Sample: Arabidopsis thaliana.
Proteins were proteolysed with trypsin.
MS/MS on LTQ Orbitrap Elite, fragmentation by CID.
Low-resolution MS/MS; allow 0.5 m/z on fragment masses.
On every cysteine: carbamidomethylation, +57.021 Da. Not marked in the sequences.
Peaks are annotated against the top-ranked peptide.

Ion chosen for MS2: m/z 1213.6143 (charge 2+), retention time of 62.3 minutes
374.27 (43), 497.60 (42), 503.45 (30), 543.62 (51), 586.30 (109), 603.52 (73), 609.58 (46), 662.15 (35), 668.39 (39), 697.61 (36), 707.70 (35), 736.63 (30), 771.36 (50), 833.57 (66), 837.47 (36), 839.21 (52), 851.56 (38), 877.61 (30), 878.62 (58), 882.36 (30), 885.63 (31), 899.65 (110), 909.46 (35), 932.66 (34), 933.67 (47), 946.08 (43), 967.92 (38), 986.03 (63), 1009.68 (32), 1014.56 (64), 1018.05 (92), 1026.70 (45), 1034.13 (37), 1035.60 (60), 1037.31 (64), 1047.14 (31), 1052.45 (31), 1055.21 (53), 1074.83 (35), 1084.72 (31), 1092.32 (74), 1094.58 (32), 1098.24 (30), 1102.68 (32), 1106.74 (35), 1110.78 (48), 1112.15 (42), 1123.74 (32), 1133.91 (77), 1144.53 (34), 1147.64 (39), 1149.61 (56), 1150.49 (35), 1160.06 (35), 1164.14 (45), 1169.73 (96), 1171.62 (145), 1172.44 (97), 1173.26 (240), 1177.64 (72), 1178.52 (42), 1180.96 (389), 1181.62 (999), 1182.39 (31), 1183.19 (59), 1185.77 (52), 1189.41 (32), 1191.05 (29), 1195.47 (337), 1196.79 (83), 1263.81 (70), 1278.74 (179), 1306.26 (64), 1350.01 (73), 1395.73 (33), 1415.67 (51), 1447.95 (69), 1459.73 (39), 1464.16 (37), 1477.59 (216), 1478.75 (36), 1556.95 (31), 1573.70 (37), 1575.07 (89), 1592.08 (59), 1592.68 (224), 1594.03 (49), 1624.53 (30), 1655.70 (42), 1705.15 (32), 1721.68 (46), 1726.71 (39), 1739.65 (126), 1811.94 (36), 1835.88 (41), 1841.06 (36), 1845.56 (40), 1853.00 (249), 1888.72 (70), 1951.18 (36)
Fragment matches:
| m/z | ion |
|---|---|
| 771.36 | y7 |
| 899.65 | y8 |
| 1014.56 | y9 |
| 1177.64 | y10 |
| 1278.74 | y11 |
| 1477.59 | y13 |
| 1592.68 | y14 |
| 1739.65 | y15 |
| 1853.00 | y16 |
| 1655.70 | b14 |
| 1459.73 | y13-H2O |
| 1835.88 | y16-NH3 |
| 1395.73 | b12-NH3 |
| 1178.52 | y10 iso1 |
| 1478.75 | y13 iso1 |
Peptide: VNNM[Oxidation]VLFDQATYDKLLTEAPK 99%
Chemical formula: C108H172N26O35S
Theoretical neutral mass: 2425.2199 Da
Precursor mass error: -2.4 ppm
Share of listed intensity explained: 20%
Bonds covered: 9 of 20
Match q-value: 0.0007
Precursor neutral mass: 2425.214 Da